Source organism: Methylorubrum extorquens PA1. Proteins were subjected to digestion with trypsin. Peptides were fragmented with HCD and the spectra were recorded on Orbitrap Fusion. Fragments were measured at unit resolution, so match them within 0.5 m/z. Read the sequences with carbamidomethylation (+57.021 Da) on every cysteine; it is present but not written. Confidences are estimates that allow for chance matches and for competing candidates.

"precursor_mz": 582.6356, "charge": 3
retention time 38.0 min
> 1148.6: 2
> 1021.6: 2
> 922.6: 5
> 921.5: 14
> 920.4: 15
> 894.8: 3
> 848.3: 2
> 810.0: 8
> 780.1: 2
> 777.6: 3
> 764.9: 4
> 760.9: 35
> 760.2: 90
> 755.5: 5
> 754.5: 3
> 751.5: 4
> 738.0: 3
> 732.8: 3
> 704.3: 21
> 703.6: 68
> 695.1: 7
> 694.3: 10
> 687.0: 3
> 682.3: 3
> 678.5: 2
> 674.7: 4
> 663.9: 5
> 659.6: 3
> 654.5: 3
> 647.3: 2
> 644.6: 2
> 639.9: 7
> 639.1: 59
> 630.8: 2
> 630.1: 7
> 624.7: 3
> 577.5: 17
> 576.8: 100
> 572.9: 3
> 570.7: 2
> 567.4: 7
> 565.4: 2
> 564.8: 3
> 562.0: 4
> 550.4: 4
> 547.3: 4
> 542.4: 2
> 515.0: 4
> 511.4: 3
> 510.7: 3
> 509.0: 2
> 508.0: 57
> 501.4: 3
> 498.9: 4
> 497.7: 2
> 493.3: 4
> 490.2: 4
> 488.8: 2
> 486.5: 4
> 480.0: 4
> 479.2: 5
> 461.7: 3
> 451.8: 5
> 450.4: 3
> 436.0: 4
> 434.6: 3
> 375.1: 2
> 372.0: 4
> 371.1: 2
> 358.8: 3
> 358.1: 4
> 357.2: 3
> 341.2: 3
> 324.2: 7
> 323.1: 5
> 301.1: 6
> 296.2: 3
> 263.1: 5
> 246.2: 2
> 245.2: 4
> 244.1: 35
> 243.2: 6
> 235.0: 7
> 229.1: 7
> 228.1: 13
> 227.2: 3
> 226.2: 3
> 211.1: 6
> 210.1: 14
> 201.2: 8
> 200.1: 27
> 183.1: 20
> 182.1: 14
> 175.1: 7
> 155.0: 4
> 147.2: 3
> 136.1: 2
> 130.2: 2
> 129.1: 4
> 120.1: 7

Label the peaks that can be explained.
175.1,y1
508.0,y11²⁺
639.1,y13²⁺
703.6,y14²⁺
760.2,y15²⁺
228.1,b2
341.2,b3
694.3,y14-H2O²⁺
210.1,b2-H2O
200.1,a2
704.3,a6
576.8,precursor-H2O³⁺
120.1,F immonium

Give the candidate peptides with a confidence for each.
QVIEDFGGGTASGRPVR (firm)

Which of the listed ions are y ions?
y1, y11, y13, y14 and y15.

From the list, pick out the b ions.
b2 and b3.

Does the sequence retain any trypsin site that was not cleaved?
Missed cleavages: none.